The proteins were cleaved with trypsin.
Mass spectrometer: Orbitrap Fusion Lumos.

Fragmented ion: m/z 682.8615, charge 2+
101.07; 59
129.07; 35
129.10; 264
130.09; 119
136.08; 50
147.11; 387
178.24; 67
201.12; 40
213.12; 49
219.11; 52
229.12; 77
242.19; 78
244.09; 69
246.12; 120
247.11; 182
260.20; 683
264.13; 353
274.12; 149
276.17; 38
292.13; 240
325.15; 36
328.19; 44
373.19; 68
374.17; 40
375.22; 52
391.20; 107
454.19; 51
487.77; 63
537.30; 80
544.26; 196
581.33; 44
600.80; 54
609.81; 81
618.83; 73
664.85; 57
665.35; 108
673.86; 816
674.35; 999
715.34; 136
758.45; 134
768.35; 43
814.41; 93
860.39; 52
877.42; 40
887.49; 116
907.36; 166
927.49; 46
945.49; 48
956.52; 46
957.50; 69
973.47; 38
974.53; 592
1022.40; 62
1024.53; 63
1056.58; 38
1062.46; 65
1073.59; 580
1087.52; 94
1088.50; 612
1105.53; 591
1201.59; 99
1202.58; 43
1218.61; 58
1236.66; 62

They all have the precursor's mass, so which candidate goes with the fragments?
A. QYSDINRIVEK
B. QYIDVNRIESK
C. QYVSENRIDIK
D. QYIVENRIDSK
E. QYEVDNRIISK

C, i.e. QYVSENRIDIK.

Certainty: 0.99
Fragment matches: 101.07 is a1, 129.10 is y1-H2O, 130.09 is y1-NH3, 136.08 is immonium Y, 147.11 is y1, 201.12 is internal-ID-CO, 229.12 is internal-ID, 242.19 is y2-H2O, 244.09 is internal-EN, 260.20 is y2, 264.13 is a2, 274.12 is b2-H2O, 292.13 is b2, 373.19 is b3-H2O, 374.17 is b3-NH3, 375.22 is y3, 391.20 is b3, 487.77 is y8++, 537.30 is y9++, 544.26 is b9-H2O++, 600.80 is b10-H2O++, 609.81 is b10++, 618.83 is y10++, 673.86 is prec-H2O++, 674.35 is prec-NH3++, 758.45 is y6, 860.39 is b7-NH3, 877.42 is b7, 887.49 is y7, 956.52 is y8-H2O, 957.50 is y8-NH3, 973.47 is b8-NH3, 974.53 is y8, 1056.58 is y9-NH3, 1073.59 is y9, 1087.52 is b9-H2O, 1088.50 is b9-NH3, 1105.53 is b9, 1201.59 is b10-NH3, 1218.61 is b10, 1236.66 is y10